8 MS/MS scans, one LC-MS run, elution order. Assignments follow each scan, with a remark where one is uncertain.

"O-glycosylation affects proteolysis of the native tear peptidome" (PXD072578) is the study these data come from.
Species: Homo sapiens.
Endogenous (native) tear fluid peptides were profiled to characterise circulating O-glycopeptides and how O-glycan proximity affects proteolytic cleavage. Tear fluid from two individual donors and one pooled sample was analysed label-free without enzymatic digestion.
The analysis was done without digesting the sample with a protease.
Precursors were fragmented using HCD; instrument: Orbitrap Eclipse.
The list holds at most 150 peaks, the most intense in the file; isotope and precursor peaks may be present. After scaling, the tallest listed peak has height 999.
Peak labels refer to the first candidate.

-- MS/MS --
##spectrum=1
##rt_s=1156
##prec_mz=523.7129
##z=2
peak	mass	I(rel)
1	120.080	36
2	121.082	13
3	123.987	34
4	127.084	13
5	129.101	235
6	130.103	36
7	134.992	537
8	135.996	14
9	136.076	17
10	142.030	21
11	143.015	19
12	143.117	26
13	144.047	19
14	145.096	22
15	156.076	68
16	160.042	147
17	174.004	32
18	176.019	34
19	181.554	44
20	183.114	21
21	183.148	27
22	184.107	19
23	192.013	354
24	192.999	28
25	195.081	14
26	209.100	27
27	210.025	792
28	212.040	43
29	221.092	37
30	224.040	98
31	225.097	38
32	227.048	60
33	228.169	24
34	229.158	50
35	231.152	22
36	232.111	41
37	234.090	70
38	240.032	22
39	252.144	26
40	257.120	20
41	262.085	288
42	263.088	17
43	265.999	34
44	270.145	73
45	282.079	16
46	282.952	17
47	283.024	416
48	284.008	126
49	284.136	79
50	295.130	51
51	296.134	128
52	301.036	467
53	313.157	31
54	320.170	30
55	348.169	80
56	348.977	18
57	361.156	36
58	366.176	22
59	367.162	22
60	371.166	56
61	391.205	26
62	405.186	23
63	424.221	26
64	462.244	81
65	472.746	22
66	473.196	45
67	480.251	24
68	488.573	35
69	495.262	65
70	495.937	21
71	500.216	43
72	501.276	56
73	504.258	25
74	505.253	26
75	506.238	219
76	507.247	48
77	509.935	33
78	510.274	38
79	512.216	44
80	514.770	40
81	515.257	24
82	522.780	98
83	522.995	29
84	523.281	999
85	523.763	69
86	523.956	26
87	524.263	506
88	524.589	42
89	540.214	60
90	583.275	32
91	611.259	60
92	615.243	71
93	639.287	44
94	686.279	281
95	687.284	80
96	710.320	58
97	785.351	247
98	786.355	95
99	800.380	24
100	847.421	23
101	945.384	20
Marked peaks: y3 +HAG = 284.136 | y4 +S = 371.166 | y5 +E = 500.216 | y6 +D = 615.243 | y7 +A = 686.279 | y8 +V = 785.351 | y9 +C[Carbamidomethyl] = 945.384 | y9++ = 473.196 | b2 +TC[Carbamidomethyl] = 262.085 | b3 +V = 361.156 | a2 = 234.090 | b2 isotope = 263.088 | y7 isotope = 687.284 | y8 isotope = 786.355
Rank 1: TC[Carbamidomethyl]VADESHAG
Estimated probability: 0.99

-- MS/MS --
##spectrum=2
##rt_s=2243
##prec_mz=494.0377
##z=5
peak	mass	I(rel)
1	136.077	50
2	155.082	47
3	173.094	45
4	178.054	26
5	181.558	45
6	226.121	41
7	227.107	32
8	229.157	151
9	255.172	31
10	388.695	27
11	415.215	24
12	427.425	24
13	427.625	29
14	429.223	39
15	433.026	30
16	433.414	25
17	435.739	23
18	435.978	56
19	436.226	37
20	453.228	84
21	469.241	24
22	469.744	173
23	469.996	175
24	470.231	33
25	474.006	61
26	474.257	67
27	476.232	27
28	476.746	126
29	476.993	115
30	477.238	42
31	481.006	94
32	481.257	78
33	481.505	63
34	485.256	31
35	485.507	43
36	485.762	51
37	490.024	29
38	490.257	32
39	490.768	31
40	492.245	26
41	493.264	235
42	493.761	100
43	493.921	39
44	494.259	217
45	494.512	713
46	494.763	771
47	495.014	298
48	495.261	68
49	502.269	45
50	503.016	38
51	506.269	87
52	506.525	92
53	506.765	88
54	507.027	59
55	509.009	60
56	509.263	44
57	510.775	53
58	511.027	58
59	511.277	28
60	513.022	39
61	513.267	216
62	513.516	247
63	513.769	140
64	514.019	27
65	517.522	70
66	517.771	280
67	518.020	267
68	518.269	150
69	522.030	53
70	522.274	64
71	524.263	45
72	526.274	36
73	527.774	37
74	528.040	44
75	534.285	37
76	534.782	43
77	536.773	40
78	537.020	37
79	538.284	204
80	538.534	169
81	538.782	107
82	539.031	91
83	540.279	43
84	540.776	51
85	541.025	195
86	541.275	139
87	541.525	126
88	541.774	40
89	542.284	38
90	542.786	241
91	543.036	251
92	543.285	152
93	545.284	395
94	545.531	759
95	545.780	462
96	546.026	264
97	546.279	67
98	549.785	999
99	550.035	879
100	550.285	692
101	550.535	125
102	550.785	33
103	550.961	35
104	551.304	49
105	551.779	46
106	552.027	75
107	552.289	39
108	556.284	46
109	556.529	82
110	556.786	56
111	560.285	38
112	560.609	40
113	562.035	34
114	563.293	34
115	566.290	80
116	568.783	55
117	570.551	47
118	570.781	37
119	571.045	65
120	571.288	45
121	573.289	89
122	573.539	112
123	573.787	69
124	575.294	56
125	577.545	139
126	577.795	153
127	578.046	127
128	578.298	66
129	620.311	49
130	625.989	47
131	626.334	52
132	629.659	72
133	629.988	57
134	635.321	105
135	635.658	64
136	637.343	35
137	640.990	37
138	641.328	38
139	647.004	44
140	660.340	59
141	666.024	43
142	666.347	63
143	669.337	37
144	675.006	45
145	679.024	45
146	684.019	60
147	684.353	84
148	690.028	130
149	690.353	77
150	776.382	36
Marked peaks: no ion series assigned
Rank 1: no reliable match

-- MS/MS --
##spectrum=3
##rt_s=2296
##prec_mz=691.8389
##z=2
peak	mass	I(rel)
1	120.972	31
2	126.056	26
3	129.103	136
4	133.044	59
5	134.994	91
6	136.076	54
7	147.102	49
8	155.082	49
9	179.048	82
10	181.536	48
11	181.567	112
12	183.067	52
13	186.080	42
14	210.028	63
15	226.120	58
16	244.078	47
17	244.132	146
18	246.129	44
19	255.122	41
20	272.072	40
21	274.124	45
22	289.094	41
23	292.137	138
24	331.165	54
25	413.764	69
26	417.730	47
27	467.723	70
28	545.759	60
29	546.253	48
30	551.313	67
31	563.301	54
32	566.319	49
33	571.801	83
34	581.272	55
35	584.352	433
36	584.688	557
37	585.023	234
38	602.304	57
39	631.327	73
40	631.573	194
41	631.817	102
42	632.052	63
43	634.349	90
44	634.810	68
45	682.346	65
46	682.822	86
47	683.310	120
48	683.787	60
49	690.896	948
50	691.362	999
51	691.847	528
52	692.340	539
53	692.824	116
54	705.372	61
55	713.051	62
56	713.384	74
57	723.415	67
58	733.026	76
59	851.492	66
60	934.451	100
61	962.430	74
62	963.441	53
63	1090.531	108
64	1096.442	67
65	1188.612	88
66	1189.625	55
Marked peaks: y1 +C[Carbamidomethyl] = 179.048 | y2 +L = 292.137 | b5 = 584.352 | y2-H2O = 274.124 | prec-H2O++ = 682.822 | imm(C(cam)) = 133.044 | imm(Y) = 136.076
Rank 1: KRGIEGTYADLC[Carbamidomethyl]
Estimated probability: 0.50
Close rivals: something else (prob. 0.50)

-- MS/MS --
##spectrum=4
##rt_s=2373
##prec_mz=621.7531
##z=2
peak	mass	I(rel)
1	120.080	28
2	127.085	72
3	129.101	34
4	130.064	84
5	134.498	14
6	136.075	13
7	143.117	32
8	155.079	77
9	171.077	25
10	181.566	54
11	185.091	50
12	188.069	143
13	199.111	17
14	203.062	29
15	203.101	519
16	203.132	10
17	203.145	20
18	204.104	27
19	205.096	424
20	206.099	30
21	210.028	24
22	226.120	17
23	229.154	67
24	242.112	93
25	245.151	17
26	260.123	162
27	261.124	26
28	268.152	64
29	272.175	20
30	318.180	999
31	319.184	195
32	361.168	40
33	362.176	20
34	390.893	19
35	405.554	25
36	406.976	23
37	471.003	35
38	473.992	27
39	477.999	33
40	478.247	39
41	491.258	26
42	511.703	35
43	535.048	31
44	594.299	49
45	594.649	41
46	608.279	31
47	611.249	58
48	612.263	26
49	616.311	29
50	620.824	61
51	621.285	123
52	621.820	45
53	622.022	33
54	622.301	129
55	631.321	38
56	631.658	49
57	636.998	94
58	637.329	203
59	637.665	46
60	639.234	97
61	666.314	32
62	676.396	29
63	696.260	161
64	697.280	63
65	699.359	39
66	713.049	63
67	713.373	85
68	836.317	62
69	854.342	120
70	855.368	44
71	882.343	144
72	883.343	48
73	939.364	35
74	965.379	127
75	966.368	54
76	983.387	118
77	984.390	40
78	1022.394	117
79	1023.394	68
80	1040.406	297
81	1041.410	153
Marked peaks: y2 +PS = 203.101 | y3 +G = 260.123 | y4 +T = 361.168 | b6 = 639.234 | b7 +G = 696.260 | b8 +W = 882.343 | b9 +T = 983.387 | b10 +G = 1040.406 | y2-H2O = 185.091 | y3-H2O = 242.112 | b9-H2O = 965.379 | b9-NH3 = 966.368 | b10-H2O = 1022.394 | b10-H2O++ = 511.703 | a2 = 171.077 | a8 = 854.342 | y2 isotope = 204.104 | y3 isotope = 261.124 | b8 isotope = 883.343 | b9 isotope = 984.390 | b10-H2O isotope = 1023.394 | b10 isotope = 1041.410
Rank 1: [Gln->pyro-Glu]-QSESSHGWTGPS
Estimated probability: 0.90

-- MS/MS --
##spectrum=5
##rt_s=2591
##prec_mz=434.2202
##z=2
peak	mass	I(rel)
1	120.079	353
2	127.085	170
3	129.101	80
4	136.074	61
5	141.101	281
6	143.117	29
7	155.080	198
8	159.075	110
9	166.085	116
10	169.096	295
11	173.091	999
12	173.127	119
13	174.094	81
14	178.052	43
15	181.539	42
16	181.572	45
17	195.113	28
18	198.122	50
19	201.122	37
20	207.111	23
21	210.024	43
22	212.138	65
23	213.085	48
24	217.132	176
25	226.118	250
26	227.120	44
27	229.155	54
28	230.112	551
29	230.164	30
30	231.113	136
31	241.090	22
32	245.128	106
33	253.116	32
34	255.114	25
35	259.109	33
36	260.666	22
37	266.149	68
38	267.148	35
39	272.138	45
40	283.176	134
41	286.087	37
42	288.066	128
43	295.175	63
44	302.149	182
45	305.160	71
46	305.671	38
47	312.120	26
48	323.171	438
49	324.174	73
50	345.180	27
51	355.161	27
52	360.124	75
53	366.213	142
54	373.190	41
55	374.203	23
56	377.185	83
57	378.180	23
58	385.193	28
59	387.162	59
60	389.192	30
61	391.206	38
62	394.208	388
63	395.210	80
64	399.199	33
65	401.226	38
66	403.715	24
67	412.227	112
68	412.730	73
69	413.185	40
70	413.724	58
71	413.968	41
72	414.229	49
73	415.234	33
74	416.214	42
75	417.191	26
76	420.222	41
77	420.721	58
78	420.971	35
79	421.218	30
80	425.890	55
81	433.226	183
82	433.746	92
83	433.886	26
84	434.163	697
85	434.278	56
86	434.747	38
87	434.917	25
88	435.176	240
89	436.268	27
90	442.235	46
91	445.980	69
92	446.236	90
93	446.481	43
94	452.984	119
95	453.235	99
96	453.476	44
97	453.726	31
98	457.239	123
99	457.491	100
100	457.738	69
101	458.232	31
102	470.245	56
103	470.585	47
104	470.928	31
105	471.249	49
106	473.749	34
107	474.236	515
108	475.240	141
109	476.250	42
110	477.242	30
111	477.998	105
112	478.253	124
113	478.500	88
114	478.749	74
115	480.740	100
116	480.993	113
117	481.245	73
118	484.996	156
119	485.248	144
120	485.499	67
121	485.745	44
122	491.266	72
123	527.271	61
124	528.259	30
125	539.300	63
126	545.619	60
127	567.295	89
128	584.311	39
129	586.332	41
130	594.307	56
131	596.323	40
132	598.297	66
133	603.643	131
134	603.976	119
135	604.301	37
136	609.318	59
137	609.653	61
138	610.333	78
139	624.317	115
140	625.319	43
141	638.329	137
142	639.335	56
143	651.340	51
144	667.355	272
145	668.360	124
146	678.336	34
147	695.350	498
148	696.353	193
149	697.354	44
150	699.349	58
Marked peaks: y2 +PG = 173.091 | y3 +G = 230.112 | y4 +F = 377.185 | y5 +P = 474.236 | y7 +PQ = 699.349 | b2 +AP = 169.096 | b3 +P = 266.149 | b4 +Q = 394.208 | b5 +P = 491.266 | b6 +F = 638.329 | b7 +G = 695.350 | y2-H2O = 155.080 | b7-NH3 = 678.336 | a2 = 141.101 | a4 = 366.213 | a6 = 610.333 | a7 = 667.355 | internal PFG = 302.149 | internal PPQ = 323.171 | internal PFGP = 399.199 | internal PPQP = 420.222 | internal PPQPF = 567.295 | internal PPQPFG = 624.317 | imm(F) = 120.079 | y2 isotope = 174.094 | y3 isotope = 231.113 | internal PPQ isotope = 324.174 | b4 isotope = 395.210 | y5 isotope = 475.240 | internal PPQPFG isotope = 625.319 | b6 isotope = 639.335 | a7 isotope = 668.360 | b7 isotope = 696.353 | b7 2nd isotope = 697.354
Rank 1: APPQPFGPG
Estimated probability: 0.95

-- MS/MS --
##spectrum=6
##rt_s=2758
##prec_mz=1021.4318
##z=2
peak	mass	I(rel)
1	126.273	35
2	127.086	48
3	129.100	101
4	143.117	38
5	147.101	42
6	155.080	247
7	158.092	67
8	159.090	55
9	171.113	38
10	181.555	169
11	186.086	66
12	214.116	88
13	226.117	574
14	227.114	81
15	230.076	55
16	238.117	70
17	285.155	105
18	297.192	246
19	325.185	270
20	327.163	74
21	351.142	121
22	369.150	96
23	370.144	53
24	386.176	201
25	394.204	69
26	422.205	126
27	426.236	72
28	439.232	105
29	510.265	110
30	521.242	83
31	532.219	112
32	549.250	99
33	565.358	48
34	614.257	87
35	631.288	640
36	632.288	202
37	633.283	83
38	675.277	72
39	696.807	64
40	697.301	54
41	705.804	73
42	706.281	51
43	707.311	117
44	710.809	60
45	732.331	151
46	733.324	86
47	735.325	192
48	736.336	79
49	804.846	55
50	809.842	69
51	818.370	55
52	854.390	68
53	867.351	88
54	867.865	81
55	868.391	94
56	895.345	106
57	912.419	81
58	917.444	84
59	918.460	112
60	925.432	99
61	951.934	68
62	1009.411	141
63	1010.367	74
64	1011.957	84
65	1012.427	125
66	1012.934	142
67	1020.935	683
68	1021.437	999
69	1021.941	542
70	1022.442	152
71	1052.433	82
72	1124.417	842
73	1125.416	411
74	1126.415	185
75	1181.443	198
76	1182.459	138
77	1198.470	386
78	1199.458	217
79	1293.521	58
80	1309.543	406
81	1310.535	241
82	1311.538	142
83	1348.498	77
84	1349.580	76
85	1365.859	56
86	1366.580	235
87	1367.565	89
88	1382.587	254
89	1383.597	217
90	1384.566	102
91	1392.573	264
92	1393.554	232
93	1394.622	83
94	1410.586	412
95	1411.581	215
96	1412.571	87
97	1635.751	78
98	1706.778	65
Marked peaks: no ion series assigned
Rank 1: no reliable match

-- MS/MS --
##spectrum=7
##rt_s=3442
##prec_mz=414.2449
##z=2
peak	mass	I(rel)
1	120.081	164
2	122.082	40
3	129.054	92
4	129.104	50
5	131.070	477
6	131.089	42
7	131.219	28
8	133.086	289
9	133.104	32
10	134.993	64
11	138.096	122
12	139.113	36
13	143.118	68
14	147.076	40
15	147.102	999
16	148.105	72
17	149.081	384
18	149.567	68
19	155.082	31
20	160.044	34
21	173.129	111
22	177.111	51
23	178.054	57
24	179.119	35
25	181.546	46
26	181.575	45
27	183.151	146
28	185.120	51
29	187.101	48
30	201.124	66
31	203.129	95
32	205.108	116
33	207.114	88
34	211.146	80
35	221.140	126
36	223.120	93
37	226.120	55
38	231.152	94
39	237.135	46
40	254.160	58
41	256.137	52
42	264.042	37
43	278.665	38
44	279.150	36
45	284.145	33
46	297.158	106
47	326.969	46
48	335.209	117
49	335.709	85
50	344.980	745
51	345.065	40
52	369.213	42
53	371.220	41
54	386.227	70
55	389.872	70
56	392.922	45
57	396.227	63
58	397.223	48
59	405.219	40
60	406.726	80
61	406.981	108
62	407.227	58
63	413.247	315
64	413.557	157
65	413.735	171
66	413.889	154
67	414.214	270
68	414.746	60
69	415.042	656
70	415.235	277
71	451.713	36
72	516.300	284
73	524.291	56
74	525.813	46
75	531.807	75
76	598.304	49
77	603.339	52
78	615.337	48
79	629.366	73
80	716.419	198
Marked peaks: no ion series assigned
Rank 1: unidentified

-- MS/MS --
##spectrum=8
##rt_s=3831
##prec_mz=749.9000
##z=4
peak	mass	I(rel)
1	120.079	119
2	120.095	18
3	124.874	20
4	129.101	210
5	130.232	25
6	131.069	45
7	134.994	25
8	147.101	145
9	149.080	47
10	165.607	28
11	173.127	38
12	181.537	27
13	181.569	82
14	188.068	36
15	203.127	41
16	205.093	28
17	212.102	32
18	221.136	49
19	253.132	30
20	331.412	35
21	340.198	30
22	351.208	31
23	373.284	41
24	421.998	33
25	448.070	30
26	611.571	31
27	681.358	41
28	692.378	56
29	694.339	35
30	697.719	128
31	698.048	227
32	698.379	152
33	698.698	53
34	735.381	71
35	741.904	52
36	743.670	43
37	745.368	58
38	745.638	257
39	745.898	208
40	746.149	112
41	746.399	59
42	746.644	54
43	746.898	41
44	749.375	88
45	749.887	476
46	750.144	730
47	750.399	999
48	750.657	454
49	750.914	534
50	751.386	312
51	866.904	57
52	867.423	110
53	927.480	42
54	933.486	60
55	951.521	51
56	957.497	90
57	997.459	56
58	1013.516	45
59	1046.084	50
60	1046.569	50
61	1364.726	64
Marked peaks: no ion series assigned
Rank 1: unidentified